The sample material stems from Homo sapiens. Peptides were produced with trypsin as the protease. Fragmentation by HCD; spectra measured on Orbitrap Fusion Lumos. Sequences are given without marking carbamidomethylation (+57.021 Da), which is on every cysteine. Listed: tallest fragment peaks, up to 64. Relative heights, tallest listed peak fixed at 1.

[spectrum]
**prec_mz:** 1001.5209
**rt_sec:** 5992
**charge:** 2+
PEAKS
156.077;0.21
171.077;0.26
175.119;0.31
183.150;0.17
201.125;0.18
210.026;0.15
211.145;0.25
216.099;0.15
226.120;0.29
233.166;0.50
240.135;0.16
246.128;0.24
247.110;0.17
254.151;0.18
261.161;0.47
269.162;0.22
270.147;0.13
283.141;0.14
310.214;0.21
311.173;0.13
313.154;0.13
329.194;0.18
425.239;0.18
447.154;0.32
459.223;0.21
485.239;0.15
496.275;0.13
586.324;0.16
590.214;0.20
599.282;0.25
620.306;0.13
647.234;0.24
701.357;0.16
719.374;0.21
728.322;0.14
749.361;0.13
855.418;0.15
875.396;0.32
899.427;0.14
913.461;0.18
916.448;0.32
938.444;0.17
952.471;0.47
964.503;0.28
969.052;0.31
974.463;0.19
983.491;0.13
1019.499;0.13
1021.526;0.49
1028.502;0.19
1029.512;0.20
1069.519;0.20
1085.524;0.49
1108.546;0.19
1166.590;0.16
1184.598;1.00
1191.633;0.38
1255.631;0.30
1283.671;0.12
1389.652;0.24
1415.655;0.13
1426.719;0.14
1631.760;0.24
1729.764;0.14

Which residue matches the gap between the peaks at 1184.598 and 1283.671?
Observed 99.073, residue mass 99.068, matched to valine (V).

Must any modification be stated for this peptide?
Modifications to report: none.

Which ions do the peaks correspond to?
156.08 y1
269.16 y2
485.24 y4
599.28 y5
728.32 y6
875.40 y7
974.46 y8
1184.60 y10
1283.67 y11
261.16 b2
719.37 b7
1166.59 y10-H2O
233.17 a2
310.21 int(VPI)
586.32 int(PIVFE)

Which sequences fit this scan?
{"IFVGSSQVPIVFENTDLH": "confident, 99%"}

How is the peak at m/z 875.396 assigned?
You are looking at y7 at m/z 875.396, which corresponds to the last 7 residues (FENTDLH), charge 1+.

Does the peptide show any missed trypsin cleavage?
Zero missed sites.

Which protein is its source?
Nidogen-1 (NID1, P14543), residues 442 to 459.

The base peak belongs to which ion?
m/z 1184.598 is labelled y10, which refers to the last 10 residues (PIVFENTDLH), charge 1+.